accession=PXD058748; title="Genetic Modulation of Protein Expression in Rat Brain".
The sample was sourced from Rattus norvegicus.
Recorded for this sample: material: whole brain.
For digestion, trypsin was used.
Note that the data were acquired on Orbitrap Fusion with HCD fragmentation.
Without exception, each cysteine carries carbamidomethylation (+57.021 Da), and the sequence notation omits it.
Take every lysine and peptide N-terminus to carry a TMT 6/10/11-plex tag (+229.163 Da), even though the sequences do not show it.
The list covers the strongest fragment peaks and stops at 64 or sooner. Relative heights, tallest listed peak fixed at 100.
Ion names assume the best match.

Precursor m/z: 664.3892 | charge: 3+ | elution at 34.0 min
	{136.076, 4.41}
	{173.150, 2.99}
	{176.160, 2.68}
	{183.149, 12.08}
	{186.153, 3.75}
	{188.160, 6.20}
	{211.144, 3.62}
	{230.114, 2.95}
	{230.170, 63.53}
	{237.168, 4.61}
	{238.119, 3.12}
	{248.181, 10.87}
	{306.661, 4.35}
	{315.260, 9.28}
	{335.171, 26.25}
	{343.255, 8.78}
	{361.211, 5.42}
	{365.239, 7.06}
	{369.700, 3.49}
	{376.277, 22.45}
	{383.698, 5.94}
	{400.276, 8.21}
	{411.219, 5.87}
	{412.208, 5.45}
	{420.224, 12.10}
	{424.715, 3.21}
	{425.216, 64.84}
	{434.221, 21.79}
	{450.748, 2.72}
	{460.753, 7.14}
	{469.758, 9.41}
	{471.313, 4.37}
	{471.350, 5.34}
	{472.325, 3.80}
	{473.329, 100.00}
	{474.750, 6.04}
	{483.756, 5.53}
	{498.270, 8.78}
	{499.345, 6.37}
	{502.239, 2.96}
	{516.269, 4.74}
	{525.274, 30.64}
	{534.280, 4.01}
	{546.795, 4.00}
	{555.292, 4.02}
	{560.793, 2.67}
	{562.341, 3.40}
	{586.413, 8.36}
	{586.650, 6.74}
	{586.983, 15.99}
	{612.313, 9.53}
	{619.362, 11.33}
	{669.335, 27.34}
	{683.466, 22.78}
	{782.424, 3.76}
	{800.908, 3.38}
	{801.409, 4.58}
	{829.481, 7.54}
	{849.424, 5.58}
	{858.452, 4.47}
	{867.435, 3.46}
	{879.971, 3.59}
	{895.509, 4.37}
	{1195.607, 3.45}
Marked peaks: 183.149 -> int(LP-28), 211.144 -> int(LP), 230.114 -> int(TAG), 230.170 -> tag ion, 237.168 -> y2^2+, 306.661 -> b4^2+, 335.171 -> b5^2+, 361.211 -> b1, 376.277 -> y1, 383.698 -> b6^2+, 425.216 -> b7-18^2+, 434.221 -> b7^2+, 473.329 -> y2, 474.750 -> b8-18^2+, 483.756 -> b8^2+, 498.270 -> b2, 525.274 -> b9-18^2+, 534.280 -> b9^2+, 555.292 -> b3, 560.793 -> b10-18^2+, 586.413 -> y3, 612.313 -> b4, 669.335 -> b5, 683.466 -> y4, 849.424 -> b7-18, 867.435 -> b7, 1195.607 -> b11
Best match: MHGGGPTVTAGLPLPK [99%]
Backbone bonds with an ion: 14 of 15; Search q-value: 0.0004; Taxon: Rattus norvegicus; Neutral mass: 1990.146 Da